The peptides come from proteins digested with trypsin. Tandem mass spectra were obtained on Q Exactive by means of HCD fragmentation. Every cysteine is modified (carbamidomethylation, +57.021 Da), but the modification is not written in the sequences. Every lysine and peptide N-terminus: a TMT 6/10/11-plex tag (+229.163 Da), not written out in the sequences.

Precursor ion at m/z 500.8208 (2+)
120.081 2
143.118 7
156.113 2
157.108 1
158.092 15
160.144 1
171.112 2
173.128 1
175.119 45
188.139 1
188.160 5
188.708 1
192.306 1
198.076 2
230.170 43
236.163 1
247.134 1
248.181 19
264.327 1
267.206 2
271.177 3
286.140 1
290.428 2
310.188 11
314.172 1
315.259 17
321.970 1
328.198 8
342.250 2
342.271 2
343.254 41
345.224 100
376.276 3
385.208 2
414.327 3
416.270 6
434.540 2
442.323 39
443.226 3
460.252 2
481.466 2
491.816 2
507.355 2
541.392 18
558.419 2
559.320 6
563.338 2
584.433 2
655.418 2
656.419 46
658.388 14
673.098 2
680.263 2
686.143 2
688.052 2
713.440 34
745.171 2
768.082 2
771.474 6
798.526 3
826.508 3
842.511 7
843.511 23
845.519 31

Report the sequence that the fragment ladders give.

The precursor ion (m/z 500.8208, charge 2+) has a neutral mass of 999.627 Da.

Start at 19.018 (water plus a proton) and follow the y series from the C-terminus:
y1 175.119: +156.101 = R
y3 345.224: +170.105 = a gap that may be A + V, or G + L/I (this step gives no order)
y4 460.252: +115.028 = D
y5 559.320: +99.068 = V
y6 658.388: +99.068 = V
Intact peptide (MH+) less the final y ion: 342.25 = L/I with the terminal +229.16

b series read N-terminus first; origin at a proton (1.007):
b1 343.254: +342.247 = L/I with the terminal +229.16
b2 442.323: +99.069 = V
b3 541.392: +99.069 = V
b4 656.419: +115.027 = D
b5 713.440: +57.021 = G
MH+ minus water minus the last b ion: 269.18 = a gap that may be L/I + R (this step gives no order)

Joining the ladders at b 713.440 and y 175.119: 113.08 = L/I

The peptide assignment is LVVDGLR, for which the calculated mass is 999.628 Da. The ladders do not distinguish L from I.

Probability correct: 99%
Fragment assignments:
175.119 → y1
345.224 → y3
460.252 → y4
559.320 → y5
658.388 → y6
343.254 → b1
442.323 → b2
541.392 → b3
656.419 → b4
713.440 → b5
157.108 → y1-H2O
158.092 → y1-NH3
271.177 → y2-NH3
328.198 → y3-NH3
443.226 → y4-NH3
315.259 → a1
414.327 → a2
491.816 → precursor-H2O²⁺
143.118 → internal-GL-CO
171.112 → internal-GL
286.140 → internal-DGL
314.172 → internal-VVD
385.208 → internal-VDGL
230.170 → tag ion